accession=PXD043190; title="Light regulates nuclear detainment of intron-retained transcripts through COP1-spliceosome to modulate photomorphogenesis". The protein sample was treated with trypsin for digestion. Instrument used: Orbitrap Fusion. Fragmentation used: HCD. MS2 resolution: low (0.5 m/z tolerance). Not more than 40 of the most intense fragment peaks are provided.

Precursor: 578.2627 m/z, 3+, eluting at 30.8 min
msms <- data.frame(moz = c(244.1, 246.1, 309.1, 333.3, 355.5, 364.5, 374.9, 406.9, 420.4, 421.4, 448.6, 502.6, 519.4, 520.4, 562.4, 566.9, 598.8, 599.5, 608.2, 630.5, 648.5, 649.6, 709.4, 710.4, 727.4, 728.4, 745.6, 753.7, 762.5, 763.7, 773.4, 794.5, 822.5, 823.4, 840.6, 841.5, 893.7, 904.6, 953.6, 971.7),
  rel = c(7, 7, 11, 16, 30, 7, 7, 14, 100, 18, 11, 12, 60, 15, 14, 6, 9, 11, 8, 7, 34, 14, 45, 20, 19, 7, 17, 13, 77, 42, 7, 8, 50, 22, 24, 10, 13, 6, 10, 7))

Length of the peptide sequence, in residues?
16 residues.

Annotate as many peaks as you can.
ion	m/z
y3	333.3
b7(2+)	364.5
y4	420.4
y4 iso1	421.4
y5	519.4
y5 iso1	520.4
b6-H2O	562.4
b11-H2O(2+)	598.8
y6-H2O	630.5
y6	648.5
y6 iso1	649.6
b7-H2O	709.4
b7	727.4
b7 iso1	728.4
y7-NH3	745.6
y7	762.5
y7 iso1	763.7
b8	840.6
b8 iso1	841.5
y8	893.7
b9	971.7

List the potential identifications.
  EGAQHGM[Oxidation]LMNEVSGTR - 0.98

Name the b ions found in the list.
b7, b8 and b9.

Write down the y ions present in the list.
y3, y4, y5, y6, y7 and y8.

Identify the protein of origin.
Methyltransferase family protein (At2g26810, F4IVK3), residues 217 to 232; number of other genes with the same peptide: 3.

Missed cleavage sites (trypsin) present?
Count: 0.